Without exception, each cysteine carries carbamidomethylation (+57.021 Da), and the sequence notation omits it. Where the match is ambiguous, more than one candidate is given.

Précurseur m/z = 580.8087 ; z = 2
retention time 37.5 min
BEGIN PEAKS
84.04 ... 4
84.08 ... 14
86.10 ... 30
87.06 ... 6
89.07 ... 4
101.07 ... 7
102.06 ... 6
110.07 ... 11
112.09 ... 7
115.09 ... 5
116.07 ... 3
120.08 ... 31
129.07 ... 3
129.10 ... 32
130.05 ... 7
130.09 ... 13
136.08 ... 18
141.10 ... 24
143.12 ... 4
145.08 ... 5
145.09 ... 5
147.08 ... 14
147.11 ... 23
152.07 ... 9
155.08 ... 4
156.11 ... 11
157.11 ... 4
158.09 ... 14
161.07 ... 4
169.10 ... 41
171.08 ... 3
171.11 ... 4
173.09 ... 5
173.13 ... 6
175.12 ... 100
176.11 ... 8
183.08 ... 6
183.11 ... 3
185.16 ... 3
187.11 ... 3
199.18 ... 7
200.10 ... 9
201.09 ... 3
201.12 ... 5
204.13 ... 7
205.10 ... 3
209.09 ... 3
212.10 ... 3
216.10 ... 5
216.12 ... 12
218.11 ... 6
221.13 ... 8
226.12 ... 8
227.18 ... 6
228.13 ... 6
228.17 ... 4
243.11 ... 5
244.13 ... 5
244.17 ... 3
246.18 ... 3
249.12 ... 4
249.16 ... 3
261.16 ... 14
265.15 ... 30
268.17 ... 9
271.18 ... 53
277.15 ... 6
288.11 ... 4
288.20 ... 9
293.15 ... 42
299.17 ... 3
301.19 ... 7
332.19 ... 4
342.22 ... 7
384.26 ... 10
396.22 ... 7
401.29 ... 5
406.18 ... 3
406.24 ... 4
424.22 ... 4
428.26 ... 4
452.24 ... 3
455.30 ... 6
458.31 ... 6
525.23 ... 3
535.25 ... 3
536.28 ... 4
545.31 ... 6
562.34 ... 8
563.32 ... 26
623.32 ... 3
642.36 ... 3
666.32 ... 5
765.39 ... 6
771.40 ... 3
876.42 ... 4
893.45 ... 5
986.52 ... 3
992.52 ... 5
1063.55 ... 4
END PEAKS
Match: PAVQVNQYNK [high, 99%]
PTMs: none
Formula: C51H81N15O16
Monoisotopic mass: 1159.5986 Da
Error: +3.7 ppm
Share of listed intensity explained: 27%
Cleavages seen: 8 of 9
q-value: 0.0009
From protein: Piwi domain-containing protein (vsra-1, A0ACB0XJX6)
Order not shown by the fragments: N6-Q7
Fragment matches: immonium Q-NH3 = 84.04, immonium K-NH3 = 84.08, immonium N = 87.06, immonium Q = 101.07, y1-H2O = 129.10, y1-NH3 = 130.09, immonium Y = 136.08, a2 = 141.10, y1 = 147.11, b2 = 169.10, y2-NH3 = 244.13, y2 = 261.16, b3 = 268.17, AVQ internal = 299.17, b4 = 396.22, y3 = 424.22, y4-NH3 = 535.25, y5 = 666.32, y6 = 765.39, y7-NH3 = 876.42, y7 = 893.45, y8 = 992.52, y9 = 1063.55

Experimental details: The study covers Caenorhabditis elegans and Homo sapiens. Cleavage enzyme: trypsin. The instrument in this experiment was Q Exactive HF; ions were fragmented by HCD.